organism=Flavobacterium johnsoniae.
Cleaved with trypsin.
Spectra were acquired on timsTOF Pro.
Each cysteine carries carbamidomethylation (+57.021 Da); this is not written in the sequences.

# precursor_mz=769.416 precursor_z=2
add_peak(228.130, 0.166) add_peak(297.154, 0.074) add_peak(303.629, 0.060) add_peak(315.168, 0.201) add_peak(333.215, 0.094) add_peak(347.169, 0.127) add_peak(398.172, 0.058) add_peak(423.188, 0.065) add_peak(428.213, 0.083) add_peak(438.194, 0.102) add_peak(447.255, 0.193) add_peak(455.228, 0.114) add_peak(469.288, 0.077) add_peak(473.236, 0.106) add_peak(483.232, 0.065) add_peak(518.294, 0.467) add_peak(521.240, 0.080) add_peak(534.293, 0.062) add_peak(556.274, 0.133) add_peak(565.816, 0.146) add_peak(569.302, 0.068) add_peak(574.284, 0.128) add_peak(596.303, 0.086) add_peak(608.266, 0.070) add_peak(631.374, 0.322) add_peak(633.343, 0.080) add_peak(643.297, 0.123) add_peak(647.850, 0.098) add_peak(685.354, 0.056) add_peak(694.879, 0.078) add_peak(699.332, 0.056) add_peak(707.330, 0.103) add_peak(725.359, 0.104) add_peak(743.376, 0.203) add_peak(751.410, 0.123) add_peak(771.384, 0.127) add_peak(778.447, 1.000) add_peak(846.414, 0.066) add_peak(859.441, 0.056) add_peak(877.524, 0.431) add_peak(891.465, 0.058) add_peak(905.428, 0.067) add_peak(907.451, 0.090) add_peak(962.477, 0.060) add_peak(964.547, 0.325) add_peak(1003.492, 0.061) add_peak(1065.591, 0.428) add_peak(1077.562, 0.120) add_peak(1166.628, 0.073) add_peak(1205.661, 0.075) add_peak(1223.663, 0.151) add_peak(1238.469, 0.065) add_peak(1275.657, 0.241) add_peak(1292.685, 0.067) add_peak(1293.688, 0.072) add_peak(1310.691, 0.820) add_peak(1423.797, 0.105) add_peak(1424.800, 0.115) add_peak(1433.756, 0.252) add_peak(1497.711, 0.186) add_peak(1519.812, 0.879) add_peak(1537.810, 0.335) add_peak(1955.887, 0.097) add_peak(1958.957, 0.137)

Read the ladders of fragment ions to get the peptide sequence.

The precursor is at m/z 769.416, its charge is 2+, and its neutral mass is 1536.817 Da.

y ions: C-terminus first, starting mass water plus a proton (19.018):
y ion 333.215: +314.197 = an unread stretch
y ion 447.255: +114.040 = N
y ion 518.294: +71.039 = A
y ion 631.374: +113.080 = L/I
y ion 778.447: +147.073 = F
y ion 877.524: +99.077 = V
y ion 964.547: +87.023 = S
y ion 1065.591: +101.044 = T
y ion 1166.628: +101.037 = T
y ion 1223.663: +57.035 = G
y ion 1310.691: +87.028 = S
Remaining mass between the last y ion and MH+: 227.13 = a gap that may be A + R, or L/I + N, or Q + V (this step gives no order)

Take a proton (1.007) as the start and read the b series from the N-terminus:
b2 228.130: +227.123 = a gap that may be A + R, or L/I + N, or Q + V (this step gives no order)
b3 315.168: +87.038 = S
b5 473.236: +158.068 = a gap that may be A + S, or G + T (this step gives no order)
b6 574.284: +101.048 = T
b ion 907.451: +333.167 = a gap that may be F + W (this step gives no order)

Partial sequence: [gap 227.123]SGTTSVFLAN[gap 314.197]. Each L may be isoleucine.

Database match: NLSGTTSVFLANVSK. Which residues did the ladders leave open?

227.123 Da is NL, whose residues add up to 227.127.
314.197 Da is VSK, whose residues add up to 314.195.
The whole peptide comes to 1536.815 Da, against 1536.817 measured.

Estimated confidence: 99%
Annotated peaks: b2 at 228.130, b3-18 at 297.154, b3 at 315.168, y3 at 333.215, y4 at 447.255, b5-18 at 455.228, b5 at 473.236, y5 at 518.294, b6-18 at 556.274, b6 at 574.284, y6 at 631.374, b7-18 at 643.297, y7 at 778.447, y8 at 877.524, b9 at 907.451, y9 at 964.547, b10-17 at 1003.492, y10 at 1065.591, y11 at 1166.628, y12-18 at 1205.661, y12 at 1223.663, y13-18 at 1292.685, y13-17 at 1293.688, y13 at 1310.691, y14 at 1423.797, y14 M+1 at 1424.800